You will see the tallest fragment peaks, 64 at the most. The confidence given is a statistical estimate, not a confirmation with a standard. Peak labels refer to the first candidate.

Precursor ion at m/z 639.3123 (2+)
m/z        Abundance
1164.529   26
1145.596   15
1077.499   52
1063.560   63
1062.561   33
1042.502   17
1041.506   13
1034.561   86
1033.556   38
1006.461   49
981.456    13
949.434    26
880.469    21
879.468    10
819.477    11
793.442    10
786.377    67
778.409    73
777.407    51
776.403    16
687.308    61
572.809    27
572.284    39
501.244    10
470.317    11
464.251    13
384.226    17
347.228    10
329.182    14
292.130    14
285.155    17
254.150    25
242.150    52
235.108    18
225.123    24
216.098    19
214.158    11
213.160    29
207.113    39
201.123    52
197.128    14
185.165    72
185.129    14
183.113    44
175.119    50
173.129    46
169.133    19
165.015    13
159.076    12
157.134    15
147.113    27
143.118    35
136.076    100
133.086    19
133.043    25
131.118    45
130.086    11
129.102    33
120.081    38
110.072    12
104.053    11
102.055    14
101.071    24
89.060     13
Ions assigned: 175.119: y1 +R, 501.244: y3 +YY, 572.284: y4 +A, 687.308: y5 +D, 786.377: y6 +V, 949.434: y7 +Y, 1006.461: y8 +G, 1077.499: y9 +A, 1164.529: y10 +S, 201.123: b2 +LS, 329.182: b4 +AG, 183.113: b2-H2O, 254.150: b3-H2O, 173.129: a2, 216.098: int. SAG, 292.130: int. AGY, 136.076: imm. Y
Best hit: LSAGYVDAYYR - secure
Calculated mass: 1276.6088 Da
Precursor error: +1.0 ppm
Bond coverage: 9 of 10
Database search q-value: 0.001
Peptide ends: one end was not made by the enzyme
Residues whose order the peaks leave open: none

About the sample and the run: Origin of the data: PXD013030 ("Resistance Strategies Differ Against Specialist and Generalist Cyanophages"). Sample details: organism: Synechococcus; treatment: uninfected. The protease used was trypsin. Mass spectrometer: Q Exactive. Fragmentation method: HCD.